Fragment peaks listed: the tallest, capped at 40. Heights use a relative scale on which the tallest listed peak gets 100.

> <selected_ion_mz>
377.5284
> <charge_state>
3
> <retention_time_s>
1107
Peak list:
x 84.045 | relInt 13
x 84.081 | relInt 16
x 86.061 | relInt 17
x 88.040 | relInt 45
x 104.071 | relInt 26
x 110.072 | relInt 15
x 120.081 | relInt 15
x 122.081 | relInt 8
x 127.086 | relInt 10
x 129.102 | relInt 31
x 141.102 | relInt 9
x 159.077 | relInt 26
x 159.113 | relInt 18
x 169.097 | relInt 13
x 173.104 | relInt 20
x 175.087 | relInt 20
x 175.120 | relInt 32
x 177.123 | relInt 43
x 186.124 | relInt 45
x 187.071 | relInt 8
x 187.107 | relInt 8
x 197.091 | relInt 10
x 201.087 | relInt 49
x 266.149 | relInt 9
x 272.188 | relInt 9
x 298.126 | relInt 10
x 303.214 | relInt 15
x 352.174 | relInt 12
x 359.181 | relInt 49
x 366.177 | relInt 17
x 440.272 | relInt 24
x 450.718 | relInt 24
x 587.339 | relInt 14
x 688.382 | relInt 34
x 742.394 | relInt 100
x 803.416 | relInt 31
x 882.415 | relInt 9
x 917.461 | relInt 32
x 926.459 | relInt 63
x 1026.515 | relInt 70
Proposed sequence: NVNDTFHKR
Confidence: very strong, 99%
Mods: none; Molecular formula: C48H75N17O15; Monoisotopic mass: 1129.5629 Da; Precursor mass error: +0.5 ppm; Cleavages seen: 7 of 8; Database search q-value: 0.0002; Protein's organism: Homo sapiens; Precursor neutral mass: 1129.563 Da
Peak identities:
m/z 84.081: immonium K-NH3
m/z 88.040: immonium D
m/z 110.072: immonium H
m/z 120.081: immonium F
m/z 175.120: y1
m/z 186.124: a2
m/z 197.091: b2-NH3
m/z 303.214: y2
m/z 440.272: y3
m/z 450.718: y7-NH3²⁺
m/z 587.339: y4
m/z 688.382: y5
m/z 803.416: y6
m/z 917.461: y7

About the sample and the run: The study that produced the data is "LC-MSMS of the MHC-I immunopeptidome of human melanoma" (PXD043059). The sample analysed here came from Homo sapiens. Sample conditions: extract: MHC class I immunoprecipitated peptides. No protease step here; the peptides were measured undigested. Measurements were performed with orbitrap as the instrument.